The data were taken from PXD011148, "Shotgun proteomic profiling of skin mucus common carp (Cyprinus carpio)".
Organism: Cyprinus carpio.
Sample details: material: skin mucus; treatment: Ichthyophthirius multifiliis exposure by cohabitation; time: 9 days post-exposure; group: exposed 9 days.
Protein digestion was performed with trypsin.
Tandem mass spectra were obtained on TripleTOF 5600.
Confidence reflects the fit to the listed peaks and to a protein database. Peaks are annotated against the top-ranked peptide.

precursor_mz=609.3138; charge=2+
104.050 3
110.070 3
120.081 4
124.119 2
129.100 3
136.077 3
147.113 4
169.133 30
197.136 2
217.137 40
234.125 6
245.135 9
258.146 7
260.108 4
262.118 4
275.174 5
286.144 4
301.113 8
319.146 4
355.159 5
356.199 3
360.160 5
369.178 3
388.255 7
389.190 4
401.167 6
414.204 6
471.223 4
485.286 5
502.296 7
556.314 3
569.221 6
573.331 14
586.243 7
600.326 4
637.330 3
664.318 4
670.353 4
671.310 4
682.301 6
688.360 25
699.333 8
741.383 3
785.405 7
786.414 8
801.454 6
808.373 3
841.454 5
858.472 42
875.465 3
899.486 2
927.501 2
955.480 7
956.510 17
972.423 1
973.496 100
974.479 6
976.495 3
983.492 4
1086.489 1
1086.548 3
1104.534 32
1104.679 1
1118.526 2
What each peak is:
y1 147.113
y2 275.174
y3 388.255
y4 502.296
y5 573.331
y6 688.360
y7 801.454
y8 858.472
y9 973.496
y10 1104.534
b2 245.135
b3 360.160
y2-NH3 258.146
y5-NH3 556.314
y6-H2O 670.353
y8-NH3 841.454
y9-H2O 955.480
a2 217.137
int. DAN 301.113
int. DGLD 401.167
imm. M 104.050
Candidate sequences:
- IMDGLDANLQK, probability 0.99
Mods: none
Calculated monoisotopic mass: 1216.6122 Da
Error: +0.7 ppm
Explained intensity: 62%
Backbone bonds with an ion: 10 of 10
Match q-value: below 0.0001
From protein: Uncharacterized protein LOC109057295 (LOC109057295, A0A9Q9V1F2)
Protein's organism: Cyprinus carpio
Observed mass: 1216.613 Da
Order not fixed by the main ion series: none